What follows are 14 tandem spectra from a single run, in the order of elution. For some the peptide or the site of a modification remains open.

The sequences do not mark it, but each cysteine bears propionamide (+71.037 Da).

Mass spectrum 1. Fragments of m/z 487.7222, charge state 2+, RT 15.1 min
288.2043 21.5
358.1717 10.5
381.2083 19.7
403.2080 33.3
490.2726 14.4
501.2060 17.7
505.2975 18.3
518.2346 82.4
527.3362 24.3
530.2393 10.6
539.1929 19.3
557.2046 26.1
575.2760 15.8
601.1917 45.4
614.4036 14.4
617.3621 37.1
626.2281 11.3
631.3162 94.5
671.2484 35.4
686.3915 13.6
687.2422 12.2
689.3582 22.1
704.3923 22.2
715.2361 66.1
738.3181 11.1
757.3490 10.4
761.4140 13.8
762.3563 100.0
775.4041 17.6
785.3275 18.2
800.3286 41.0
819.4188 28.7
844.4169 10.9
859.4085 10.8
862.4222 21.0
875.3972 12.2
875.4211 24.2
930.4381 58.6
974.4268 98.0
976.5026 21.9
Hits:
1. DPMIDNNR 0.98
Modified residues: none
Monoisotopic mass: 973.4287 Da
Measured neutral mass: 973.430 Da
Assignments:
* 403.2080 = y3
* 501.2060 = y4-NH3
* 518.2346 = y4
* 631.3162 = y5
* 762.3563 = y6
* 800.3286 = b7
* 859.4085 = y7

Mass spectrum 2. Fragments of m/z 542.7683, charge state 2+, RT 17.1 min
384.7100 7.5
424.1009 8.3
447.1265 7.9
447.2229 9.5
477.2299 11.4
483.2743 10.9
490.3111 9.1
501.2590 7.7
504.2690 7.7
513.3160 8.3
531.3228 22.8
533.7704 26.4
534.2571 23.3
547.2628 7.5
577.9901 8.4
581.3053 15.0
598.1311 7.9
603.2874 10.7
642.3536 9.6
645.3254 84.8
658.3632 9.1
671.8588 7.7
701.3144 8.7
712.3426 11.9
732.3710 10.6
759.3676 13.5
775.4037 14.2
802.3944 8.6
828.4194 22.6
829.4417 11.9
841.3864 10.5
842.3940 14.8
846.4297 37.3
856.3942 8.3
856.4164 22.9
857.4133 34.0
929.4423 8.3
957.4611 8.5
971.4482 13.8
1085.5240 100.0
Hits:
1. IDPNPADSQK 0.95
Modified residues: none
Monoisotopic mass: 1083.5197 Da
Measured neutral mass: 1083.522 Da
Assignments:
* 477.2299 = y4
* 533.7704 = p-H2O^2
* 534.2571 = p-NH3^2
* 645.3254 = y6
* 759.3676 = y7
* 856.4164 = y8
* 971.4482 = y9

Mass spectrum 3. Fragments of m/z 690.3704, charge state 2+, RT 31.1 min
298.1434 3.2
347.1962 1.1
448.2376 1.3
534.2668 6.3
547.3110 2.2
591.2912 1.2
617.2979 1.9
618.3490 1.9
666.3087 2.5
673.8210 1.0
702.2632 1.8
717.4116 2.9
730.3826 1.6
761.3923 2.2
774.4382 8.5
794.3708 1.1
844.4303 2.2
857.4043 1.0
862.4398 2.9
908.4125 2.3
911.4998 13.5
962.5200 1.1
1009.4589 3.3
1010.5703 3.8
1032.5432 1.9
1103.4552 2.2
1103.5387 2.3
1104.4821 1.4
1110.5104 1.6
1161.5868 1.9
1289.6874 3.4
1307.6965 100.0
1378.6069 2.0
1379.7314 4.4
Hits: not identified
Measured neutral mass: 1378.726 Da

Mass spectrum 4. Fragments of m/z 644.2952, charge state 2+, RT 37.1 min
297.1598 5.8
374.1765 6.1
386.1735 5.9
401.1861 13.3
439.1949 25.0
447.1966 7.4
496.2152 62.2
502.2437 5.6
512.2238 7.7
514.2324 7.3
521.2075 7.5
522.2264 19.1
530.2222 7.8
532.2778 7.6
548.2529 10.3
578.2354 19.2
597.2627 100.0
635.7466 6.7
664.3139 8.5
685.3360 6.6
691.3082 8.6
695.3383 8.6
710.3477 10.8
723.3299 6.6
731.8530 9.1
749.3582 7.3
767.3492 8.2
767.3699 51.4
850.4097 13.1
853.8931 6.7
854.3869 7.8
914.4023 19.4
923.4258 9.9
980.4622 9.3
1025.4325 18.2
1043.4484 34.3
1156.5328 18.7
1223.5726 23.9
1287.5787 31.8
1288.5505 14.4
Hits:
1. MLENFFSEDR 0.60
Measured neutral mass: 1286.576 Da
Assignments:
* 374.1765 = b3
* 522.2264 = y8^2
* 914.4023 = y7
* 1025.4325 = y8-H2O
* 1043.4484 = y8
* 1156.5328 = y9
* 1287.5787 = p

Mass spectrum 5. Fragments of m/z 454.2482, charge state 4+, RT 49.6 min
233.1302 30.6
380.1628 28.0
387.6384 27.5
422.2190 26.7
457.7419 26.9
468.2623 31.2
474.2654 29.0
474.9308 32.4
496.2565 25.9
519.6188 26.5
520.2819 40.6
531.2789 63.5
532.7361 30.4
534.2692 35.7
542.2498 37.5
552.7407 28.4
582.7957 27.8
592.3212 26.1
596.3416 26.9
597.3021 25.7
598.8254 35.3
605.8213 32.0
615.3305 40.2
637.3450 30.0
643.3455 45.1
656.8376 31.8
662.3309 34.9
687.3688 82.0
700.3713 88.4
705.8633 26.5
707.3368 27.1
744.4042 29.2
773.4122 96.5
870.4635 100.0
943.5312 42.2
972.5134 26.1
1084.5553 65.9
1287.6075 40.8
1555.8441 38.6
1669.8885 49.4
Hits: unknown
Measured neutral mass: 1812.964 Da

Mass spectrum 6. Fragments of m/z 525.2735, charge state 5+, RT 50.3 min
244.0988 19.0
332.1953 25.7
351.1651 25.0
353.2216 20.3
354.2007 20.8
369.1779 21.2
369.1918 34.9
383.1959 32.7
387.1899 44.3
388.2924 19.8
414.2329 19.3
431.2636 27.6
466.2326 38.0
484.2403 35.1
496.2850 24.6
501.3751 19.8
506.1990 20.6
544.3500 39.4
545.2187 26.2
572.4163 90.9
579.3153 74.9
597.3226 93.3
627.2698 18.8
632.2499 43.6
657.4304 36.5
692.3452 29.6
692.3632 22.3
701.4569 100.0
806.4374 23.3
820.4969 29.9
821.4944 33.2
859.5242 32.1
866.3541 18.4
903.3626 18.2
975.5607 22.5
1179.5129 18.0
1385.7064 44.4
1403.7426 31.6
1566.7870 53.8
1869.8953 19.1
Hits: no reliable match
Measured neutral mass: 2621.331 Da

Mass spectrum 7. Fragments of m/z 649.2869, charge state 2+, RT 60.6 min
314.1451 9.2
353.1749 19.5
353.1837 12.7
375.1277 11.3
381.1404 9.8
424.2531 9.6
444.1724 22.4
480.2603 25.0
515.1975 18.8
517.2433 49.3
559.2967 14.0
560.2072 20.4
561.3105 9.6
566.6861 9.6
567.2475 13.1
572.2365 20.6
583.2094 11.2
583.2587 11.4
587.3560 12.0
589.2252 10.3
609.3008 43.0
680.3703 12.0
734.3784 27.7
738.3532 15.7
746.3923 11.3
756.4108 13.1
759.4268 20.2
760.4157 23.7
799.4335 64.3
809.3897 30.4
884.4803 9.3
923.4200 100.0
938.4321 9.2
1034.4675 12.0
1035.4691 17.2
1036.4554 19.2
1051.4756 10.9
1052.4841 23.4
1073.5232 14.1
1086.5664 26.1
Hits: unknown
Measured neutral mass: 1296.559 Da

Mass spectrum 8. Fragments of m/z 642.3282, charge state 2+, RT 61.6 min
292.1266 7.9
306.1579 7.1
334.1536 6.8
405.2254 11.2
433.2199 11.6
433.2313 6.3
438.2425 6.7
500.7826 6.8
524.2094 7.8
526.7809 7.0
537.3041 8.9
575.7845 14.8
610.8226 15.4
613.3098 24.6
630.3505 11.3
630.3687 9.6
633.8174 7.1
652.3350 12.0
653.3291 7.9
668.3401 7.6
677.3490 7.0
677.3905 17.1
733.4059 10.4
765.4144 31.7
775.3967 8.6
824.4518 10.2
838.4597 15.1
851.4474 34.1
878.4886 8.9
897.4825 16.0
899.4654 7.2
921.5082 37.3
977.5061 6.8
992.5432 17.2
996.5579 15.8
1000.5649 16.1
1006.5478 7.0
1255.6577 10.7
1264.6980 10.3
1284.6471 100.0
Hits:
1. YQNLIDVGFSK 0.90
Modified residues: none
Monoisotopic mass: 1282.6558 Da
Measured neutral mass: 1282.642 Da
Assignments:
* 292.1266 = b2
* 438.2425 = y4
* 537.3041 = y5
* 633.8174 = p-NH3^2
* 652.3350 = y6
* 765.4144 = y7
* 878.4886 = y8
* 992.5432 = y9

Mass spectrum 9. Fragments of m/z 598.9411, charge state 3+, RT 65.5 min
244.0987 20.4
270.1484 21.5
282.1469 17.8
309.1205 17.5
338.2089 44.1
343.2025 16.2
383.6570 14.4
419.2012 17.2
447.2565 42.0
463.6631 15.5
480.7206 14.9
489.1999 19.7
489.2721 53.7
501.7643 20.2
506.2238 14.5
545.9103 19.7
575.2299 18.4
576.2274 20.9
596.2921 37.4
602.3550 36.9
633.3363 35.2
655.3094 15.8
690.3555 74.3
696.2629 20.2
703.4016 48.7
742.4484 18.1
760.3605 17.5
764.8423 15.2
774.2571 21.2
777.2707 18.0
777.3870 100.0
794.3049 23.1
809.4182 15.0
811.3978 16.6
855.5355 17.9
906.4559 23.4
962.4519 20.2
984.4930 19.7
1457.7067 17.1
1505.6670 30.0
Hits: no peptide assigned
Measured neutral mass: 1793.801 Da

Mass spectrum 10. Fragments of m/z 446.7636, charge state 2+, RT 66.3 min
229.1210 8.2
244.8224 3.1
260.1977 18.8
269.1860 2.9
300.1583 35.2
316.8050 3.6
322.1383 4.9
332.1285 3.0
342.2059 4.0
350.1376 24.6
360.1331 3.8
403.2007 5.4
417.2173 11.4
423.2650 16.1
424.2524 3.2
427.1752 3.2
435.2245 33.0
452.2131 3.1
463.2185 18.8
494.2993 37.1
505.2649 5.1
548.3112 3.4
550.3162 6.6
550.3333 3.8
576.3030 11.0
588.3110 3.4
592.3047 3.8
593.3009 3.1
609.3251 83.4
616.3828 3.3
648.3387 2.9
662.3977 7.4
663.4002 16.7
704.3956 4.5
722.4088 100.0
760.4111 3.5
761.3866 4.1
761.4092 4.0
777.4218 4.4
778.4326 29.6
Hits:
1. LVAGEYLK 0.25
2. IIGDAYLK 0.25
3. IGIDAYLK 0.05
Measured neutral mass: 891.513 Da
Assignments, assuming the first:
* 260.1977 = y2
* 350.1376 = int GEY
* 423.2650 = y3
* 463.2185 = int GEYL
* 592.3047 = y5-NH3
* 609.3251 = y5
* 761.4092 = y7-H2O

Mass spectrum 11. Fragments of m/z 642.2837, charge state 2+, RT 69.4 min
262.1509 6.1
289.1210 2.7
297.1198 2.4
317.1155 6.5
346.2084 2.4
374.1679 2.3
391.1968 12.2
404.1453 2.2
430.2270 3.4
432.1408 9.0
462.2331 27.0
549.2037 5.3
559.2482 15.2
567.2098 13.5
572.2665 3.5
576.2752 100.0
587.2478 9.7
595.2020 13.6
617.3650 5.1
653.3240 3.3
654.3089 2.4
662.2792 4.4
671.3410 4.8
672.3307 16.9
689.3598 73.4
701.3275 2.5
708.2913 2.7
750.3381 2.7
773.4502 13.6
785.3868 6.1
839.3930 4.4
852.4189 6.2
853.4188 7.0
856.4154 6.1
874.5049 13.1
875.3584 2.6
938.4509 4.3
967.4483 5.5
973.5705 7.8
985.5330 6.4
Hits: unassigned
Measured neutral mass: 1282.553 Da

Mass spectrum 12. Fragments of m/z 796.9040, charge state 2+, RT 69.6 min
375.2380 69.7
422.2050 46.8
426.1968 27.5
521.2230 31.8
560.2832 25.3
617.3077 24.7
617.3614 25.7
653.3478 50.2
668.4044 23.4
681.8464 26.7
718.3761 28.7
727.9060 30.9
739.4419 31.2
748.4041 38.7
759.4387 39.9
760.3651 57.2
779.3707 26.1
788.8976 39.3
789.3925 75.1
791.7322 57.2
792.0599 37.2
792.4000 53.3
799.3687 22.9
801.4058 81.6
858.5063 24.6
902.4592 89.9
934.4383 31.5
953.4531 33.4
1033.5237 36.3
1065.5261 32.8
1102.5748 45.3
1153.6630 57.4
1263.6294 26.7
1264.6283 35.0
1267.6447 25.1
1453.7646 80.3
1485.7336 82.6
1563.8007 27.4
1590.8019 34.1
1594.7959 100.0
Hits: not identified
Measured neutral mass: 1591.793 Da

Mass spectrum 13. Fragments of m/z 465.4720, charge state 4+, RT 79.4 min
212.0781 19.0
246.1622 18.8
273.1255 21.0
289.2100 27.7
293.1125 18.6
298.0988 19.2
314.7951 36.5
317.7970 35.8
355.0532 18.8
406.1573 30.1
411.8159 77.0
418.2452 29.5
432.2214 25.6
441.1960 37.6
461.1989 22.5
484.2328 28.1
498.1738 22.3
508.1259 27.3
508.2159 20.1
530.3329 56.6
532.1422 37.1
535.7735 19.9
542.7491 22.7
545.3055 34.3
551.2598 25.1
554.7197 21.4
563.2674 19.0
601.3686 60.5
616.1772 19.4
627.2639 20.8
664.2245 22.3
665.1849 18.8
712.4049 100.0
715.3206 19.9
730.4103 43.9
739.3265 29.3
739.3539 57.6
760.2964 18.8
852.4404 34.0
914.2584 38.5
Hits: not identified
Measured neutral mass: 1857.859 Da

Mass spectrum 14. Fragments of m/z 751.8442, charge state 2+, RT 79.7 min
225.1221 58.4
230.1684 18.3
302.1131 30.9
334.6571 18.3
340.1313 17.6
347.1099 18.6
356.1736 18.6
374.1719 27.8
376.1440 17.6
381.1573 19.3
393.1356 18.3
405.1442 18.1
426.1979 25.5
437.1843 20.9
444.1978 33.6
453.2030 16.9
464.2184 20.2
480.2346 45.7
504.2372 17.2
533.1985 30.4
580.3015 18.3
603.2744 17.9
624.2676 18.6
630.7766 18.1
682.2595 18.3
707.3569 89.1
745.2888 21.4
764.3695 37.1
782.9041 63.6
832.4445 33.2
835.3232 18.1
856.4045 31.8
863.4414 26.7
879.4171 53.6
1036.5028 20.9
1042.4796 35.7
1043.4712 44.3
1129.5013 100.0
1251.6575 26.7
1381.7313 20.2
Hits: unassigned
Measured neutral mass: 1501.674 Da

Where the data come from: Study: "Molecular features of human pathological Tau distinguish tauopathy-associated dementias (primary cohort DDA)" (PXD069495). Species of origin: Homo sapiens. The sample: material: cerebral cortex; clinical group: Alzheimer disease; extract: sarkosyl-insoluble fraction. The enzyme used for digestion was trypsin. Instrument of acquisition: timsTOF Pro.